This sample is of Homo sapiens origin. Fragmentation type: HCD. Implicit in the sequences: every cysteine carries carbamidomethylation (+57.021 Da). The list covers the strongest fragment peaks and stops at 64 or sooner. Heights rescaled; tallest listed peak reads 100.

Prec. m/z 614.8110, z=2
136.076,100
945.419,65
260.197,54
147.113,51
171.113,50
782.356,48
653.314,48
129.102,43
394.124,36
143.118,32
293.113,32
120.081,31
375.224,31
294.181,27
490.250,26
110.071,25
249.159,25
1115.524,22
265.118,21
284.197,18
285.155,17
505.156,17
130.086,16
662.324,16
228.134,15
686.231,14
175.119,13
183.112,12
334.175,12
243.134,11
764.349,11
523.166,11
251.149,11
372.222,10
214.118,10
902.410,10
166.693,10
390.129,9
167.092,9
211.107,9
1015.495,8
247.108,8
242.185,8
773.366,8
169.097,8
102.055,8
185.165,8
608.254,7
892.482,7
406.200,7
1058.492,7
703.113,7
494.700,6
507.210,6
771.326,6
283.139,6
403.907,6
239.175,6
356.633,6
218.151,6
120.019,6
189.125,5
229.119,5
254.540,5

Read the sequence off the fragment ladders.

With m/z 614.8110 and charge 2+, the precursor has a neutral mass of 1227.607 Da.

Start at 19.018 (water plus a proton) and follow the y series from the C-terminus:
y1 147.113: +128.095 = K
y2 260.197: +113.084 = L/I
y3 375.224: +115.027 = D
y4 490.250: +115.026 = D
y5 653.314: +163.064 = Y
y6 782.356: +129.042 = E
y7 945.419: +163.063 = Y
y9 1115.524: +170.105 = tentatively A + V, or G + L/I, order unknown
Last y ion to MH+: 113.09 = L/I

From a start of one proton (1.007), the b ions read from the N-terminal end:
b2 171.113: +170.106 = tentatively A + V, or G + L/I, order unknown
b3 284.197: +113.084 = L/I

Between the cleavages of b 171.113 and y 1115.524, by the precursor mass: 57.01 = G

For the matched peptide, LGLYEYDDLK, the calculated mass is 1227.602 Da. The mass differences alone cannot distinguish L from I.

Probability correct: 99%
Explained peaks:
102.055	Imm-E
129.102	y1-H2O
130.086	y1-NH3
136.076	Imm-Y
143.118	a2
147.113	y1
171.113	b2
229.119	internal-DL
242.185	y2-H2O
260.197	y2
265.118	internal-YE-CO
284.197	b3
293.113	internal-YE
334.175	internal-GLY
375.224	y3
394.124	internal-YDD
406.200	internal-LYE
490.250	y4
507.210	internal-YDDL
523.166	internal-EYDD
653.314	y5
764.349	y6-H2O
782.356	y6
945.419	y7
1115.524	y9